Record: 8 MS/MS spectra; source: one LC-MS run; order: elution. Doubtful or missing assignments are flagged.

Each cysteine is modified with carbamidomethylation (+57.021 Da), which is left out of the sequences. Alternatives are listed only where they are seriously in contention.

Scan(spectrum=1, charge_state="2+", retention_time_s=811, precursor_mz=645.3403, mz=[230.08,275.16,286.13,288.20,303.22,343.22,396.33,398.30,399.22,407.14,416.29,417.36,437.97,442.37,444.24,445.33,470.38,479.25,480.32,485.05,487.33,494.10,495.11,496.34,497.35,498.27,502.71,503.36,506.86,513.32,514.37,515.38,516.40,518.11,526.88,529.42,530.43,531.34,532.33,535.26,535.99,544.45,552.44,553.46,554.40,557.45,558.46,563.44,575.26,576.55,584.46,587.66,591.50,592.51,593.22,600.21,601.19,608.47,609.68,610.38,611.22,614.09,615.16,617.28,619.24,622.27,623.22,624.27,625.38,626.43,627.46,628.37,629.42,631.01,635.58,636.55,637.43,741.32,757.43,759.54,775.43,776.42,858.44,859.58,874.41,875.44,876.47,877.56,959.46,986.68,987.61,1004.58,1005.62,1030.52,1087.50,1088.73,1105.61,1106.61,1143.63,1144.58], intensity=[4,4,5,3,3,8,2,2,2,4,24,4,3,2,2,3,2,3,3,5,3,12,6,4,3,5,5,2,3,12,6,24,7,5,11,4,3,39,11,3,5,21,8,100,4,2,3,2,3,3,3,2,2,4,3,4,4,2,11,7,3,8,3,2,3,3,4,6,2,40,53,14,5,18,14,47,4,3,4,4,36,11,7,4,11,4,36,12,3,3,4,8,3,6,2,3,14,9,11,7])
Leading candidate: AITQTEDDRIK (0.99)
Theoretical neutral mass: 1288.6623 Da; Observed mass: 1288.666 Da
Matched peaks: 286.13 b3, 396.33 b4-H2O, 398.30 y3-H2O, 416.29 y3, 417.36 y3 13C, 487.33 a5, 498.27 b5-NH3, 513.32 y4-H2O, 515.38 b5, 516.40 b5 13C, 531.34 y4, 532.33 y4 13C, 544.45 y9-H2O++, 553.46 y9++, 626.43 b6-H2O, 636.55 precursor-H2O++, 741.32 b7-H2O, 757.43 y6-H2O, 775.43 y6, 776.42 y6 13C, 858.44 y7-H2O, 859.58 y7-H2O 13C, 874.41 b8, 875.44 b8 13C, 876.47 y7, 877.56 y7 13C, 1004.58 y8, 1005.62 y8 13C, 1030.52 b9, 1105.61 y9, 1106.61 y9 13C, 1143.63 b10, 1144.58 b10 13C

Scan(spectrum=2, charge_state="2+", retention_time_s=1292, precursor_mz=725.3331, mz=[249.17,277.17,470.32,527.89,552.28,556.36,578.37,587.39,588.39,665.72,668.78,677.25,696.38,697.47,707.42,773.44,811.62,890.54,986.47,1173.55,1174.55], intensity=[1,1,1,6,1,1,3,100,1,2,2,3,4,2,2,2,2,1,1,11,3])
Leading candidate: IYPGENVGRGGDDT (0.90)
Theoretical neutral mass: 1448.6532 Da; Observed mass: 1448.652 Da
Matched peaks: 249.17 a2, 277.17 b2, 578.37 y12-H2O++, 587.39 y12++, 677.25 y7, 773.44 b7, 1173.55 y12, 1174.55 y12 13C

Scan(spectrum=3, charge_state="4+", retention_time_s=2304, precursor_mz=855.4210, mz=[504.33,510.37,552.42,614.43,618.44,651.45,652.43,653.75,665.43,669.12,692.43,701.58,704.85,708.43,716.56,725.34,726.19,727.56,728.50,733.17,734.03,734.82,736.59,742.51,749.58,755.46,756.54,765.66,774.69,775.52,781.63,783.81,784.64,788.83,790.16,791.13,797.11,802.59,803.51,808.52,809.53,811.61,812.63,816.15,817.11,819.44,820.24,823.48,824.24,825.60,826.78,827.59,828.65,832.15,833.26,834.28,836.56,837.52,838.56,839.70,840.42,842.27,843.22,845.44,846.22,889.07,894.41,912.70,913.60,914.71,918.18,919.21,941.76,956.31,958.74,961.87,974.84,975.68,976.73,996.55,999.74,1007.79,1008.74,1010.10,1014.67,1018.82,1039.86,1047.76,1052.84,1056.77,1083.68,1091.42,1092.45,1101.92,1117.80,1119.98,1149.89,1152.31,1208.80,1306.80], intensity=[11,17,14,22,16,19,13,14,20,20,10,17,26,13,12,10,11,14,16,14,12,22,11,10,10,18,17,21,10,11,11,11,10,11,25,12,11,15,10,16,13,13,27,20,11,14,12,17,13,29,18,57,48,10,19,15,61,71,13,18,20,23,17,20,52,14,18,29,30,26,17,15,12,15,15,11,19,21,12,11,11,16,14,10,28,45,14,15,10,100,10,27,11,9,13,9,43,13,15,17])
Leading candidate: LIGHSEQELLDAPVSYEAGRQETASALEM[Oxidation]EK selected as M+1 (0.98)
Theoretical neutral mass: 3416.6406 Da; Observed mass: 3417.655 Da (M+1 peak)
Matched peaks: 665.43 y5, 823.48 y7, 894.41 y8 or b8, 941.76 b17++, 1056.77 y19++, 1149.89 y21++, 1306.80 b12

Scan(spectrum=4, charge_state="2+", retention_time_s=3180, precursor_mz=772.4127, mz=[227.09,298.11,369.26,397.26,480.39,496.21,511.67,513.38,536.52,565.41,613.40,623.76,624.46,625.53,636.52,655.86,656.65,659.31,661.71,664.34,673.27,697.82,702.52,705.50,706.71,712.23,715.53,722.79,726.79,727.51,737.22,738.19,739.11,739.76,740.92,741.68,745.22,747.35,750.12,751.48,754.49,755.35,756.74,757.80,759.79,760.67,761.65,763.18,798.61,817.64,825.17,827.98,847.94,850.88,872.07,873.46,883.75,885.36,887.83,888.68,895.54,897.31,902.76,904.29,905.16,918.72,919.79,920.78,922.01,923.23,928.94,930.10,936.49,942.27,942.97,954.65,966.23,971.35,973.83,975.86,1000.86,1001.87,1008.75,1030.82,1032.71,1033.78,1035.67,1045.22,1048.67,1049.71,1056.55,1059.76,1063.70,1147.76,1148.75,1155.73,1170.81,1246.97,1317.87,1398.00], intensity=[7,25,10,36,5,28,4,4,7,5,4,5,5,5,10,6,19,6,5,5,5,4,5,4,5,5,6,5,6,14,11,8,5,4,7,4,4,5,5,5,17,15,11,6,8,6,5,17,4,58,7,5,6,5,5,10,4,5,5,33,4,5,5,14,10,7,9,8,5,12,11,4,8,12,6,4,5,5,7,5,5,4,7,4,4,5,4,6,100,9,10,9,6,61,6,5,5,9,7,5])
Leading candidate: [Delta:H(2)C(2)]-AEAVVCAPALFLEK (0.90)
Theoretical neutral mass: 1542.8116 Da; Observed mass: 1542.811 Da
Matched peaks: 227.09 b2, 298.11 b3, 369.26 a4, 397.26 b4, 496.21 b5, 536.52 y4, 656.65 b6, 702.52 y6-H2O, 727.51 b7, 817.64 y7, 888.68 y8, 895.54 b9, 1008.75 b10, 1048.67 y9, 1049.71 y9 13C, 1147.76 y10, 1148.75 y10 13C, 1155.73 b11, 1246.97 y11, 1317.87 y12, 1398.00 b13

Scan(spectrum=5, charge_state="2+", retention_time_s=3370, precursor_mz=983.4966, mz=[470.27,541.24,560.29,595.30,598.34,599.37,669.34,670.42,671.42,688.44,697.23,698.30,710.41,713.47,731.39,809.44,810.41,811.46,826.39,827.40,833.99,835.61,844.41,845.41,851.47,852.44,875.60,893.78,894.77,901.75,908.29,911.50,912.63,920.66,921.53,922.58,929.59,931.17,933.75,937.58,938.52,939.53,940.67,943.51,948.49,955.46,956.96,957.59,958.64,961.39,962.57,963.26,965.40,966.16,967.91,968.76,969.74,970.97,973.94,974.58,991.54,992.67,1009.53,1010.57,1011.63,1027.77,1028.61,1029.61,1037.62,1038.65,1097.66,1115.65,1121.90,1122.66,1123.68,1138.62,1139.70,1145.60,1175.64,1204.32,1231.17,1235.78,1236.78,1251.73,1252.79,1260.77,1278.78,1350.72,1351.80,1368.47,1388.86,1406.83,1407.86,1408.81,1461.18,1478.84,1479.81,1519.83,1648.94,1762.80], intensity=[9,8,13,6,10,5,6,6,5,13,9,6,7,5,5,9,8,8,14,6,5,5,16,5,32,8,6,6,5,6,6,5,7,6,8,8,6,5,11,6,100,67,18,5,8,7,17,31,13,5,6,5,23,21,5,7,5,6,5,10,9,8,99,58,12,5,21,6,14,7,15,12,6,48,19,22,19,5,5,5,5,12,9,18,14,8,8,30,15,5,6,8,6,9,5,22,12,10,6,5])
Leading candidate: no reliable match
Observed mass: 1964.979 Da

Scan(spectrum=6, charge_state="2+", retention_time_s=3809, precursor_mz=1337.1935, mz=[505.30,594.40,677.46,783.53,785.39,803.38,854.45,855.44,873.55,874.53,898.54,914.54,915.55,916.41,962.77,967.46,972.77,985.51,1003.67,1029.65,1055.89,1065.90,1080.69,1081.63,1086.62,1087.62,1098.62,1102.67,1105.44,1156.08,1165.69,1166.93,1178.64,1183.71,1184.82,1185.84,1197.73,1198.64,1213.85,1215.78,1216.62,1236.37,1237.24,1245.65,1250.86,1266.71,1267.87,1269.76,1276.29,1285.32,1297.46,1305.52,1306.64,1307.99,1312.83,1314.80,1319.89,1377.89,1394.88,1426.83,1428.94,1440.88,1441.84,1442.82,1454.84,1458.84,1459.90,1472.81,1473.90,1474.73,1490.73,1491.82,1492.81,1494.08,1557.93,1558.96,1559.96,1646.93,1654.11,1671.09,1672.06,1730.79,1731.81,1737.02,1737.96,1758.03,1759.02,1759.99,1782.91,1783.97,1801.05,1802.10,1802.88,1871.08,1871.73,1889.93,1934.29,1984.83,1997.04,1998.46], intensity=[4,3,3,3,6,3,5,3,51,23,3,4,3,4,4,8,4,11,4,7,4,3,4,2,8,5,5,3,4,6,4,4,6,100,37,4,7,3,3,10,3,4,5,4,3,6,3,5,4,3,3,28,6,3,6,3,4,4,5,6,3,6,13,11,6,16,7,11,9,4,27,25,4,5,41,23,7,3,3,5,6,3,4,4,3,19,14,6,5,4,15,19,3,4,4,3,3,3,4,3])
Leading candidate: ALN[Deamidated]GMDSLLSIVQM[Oxidation]PGGVPVATTSIGK (0.80)
Observed mass: 2672.372 Da
Matched peaks: 505.30 y5, 677.46 y7, 785.39 b8-H2O, 803.38 b8, 873.55 y9, 874.53 y9 13C, 898.54 b9-H2O, 916.41 b9, 972.77 y10, 985.51 b10-H2O, 1003.67 b10, 1029.65 y11, 1086.62 y12, 1087.62 y12 13C, 1098.62 b11-H2O, 1165.69 y13-H2O, 1183.71 y13, 1184.82 y13 13C, 1197.73 b12-H2O, 1215.78 b12, 1216.62 b12 13C, 1312.83 y14-H2O, 1440.88 y15-H2O, 1441.84 y15-NH3, 1442.82 y15-NH3 13C, 1458.84 y15, 1459.90 y15 13C, 1472.81 b14-H2O, 1473.90 b14-H2O 13C, 1490.73 b14, 1491.82 b14 13C, 1557.93 y16, 1558.96 y16 13C, 1671.09 y17, 1672.06 y17 13C, 1758.03 y18, 1759.02 y18 13C, 1782.91 b18-H2O, 1801.05 b18, 1802.10 b18 13C, 1871.08 y19, 1997.04 b20

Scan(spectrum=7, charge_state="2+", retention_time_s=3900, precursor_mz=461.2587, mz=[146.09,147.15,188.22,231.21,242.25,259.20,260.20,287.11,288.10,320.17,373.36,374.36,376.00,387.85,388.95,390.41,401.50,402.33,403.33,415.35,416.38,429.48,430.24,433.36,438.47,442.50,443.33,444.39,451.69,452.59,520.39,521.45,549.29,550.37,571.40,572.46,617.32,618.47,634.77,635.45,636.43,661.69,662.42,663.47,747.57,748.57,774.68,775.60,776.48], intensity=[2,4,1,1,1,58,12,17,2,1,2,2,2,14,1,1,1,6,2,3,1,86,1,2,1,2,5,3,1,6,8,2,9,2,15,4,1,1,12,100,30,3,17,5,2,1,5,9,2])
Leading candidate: [Delta:H(2)C(2)]-FLDM[Oxidation]IIK (0.80)
Observed mass: 920.503 Da
Matched peaks: 146.09 a1, 147.15 y1, 259.20 a2, 287.11 b2, 402.33 b3, 403.33 b3 13C, 520.39 y4, 521.45 y4 13C, 549.29 b4, 550.37 b4 13C, 635.45 y5, 636.43 y5 13C, 662.42 b5, 663.47 b5 13C, 775.60 b6, 776.48 b6 13C

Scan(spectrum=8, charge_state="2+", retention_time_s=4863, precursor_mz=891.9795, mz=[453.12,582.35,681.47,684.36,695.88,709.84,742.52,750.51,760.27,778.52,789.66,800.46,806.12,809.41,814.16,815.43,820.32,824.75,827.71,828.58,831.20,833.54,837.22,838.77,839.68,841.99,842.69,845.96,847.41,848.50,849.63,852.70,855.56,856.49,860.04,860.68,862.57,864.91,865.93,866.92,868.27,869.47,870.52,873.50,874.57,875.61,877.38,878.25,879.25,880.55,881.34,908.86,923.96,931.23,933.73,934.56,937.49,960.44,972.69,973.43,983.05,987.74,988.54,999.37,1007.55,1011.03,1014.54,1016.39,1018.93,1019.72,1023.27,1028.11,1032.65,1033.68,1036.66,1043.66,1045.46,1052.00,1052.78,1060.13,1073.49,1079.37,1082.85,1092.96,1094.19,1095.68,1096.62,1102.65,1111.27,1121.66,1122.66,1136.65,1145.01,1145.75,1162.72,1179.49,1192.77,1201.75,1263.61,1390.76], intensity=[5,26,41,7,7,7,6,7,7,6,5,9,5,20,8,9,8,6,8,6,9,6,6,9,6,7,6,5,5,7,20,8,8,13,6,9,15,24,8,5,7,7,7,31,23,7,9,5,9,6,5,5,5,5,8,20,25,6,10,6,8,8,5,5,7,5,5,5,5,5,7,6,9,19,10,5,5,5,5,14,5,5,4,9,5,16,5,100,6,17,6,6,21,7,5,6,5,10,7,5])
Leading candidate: [Delta:H(2)C(2)]-ALLEEVPGVVEVEQVF (0.85)
Theoretical neutral mass: 1781.9451 Da; Observed mass: 1781.944 Da
Matched peaks: 582.35 b5, 681.47 b6, 778.52 b7, 849.63 y7, 934.56 b9, 1033.68 b10, 1102.65 y10, 1162.72 b11, 1201.75 y11, 1390.76 b13

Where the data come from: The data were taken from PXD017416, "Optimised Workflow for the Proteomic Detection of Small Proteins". Biological source: Bacillus subtilis subsp. subtilis str. 168. Sample details: strain: 168 trp+; material: cells (intracellular proteins); extract: Lys-C digest; method: LTQ Orbitrap Elite, CID. MS2 fragmentation method: CID. Fragment masses are of low resolution, good to about 0.5 m/z.